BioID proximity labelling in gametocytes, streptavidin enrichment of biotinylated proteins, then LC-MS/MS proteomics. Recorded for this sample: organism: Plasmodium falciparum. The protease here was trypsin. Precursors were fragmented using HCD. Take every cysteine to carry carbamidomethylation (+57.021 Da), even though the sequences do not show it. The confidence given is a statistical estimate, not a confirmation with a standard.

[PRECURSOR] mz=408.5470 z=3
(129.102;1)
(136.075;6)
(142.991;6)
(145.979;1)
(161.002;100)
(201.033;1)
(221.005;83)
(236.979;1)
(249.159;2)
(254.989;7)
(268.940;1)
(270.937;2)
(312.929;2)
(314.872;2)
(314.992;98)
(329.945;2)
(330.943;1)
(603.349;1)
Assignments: 603.35 is y5 | 129.10 is y1-H2O | 249.16 is a2 | 136.08 is imm Y
Best hit: YIDTQDVNKK, low
Precursor neutral mass: 1222.619 Da